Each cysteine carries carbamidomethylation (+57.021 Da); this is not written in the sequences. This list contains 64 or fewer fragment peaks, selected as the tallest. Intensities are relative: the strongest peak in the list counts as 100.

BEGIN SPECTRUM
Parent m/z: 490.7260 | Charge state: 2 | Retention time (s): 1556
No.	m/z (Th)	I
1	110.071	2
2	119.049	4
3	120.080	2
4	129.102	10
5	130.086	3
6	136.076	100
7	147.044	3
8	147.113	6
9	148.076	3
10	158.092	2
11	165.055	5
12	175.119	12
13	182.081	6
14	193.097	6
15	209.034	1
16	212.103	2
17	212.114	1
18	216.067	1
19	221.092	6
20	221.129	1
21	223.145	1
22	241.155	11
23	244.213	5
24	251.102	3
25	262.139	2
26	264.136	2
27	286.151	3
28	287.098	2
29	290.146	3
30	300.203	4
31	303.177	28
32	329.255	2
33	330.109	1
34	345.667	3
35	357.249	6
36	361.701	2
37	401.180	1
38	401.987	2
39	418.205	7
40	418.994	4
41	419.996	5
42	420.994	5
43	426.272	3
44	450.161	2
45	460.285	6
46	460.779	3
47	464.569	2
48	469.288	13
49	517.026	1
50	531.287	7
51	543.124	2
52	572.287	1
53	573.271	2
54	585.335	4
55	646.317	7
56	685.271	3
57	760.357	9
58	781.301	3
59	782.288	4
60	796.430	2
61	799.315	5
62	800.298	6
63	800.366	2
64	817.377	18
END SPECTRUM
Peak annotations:
175.119  y1
303.177  y2
418.205  y3
531.287  y4
646.317  y5
760.357  y6
817.377  y7
221.092  b2
450.161  b4
158.092  y1-NH3
286.151  y2-NH3
401.180  y3-NH3
193.097  a2
287.098  internal-GND
136.076  Imm-Y
Hits:
  YGNDIDQR, 99%
Mods: none
Calculated monoisotopic mass: 979.4359 Da
Backbone bonds with an ion: 7 of 7
Source protein: WD domain containing protein (EHI_023080, C4LUM0)
Taxon: Entamoeba histolytica
Neutral mass: 979.437 Da

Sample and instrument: The sample is from Entamoeba histolytica HM-1:IMSS. Recorded for this sample: strain: HM-1:IMSS; material: trophozoites; genotype: HA-EhRacM overexpression; treatment: DSP crosslinking; medium: BIS medium; extract: anti-HA co-immunoprecipitation eluate. Proteins were digested with trypsin. The instrument in this experiment was Orbitrap Fusion Lumos.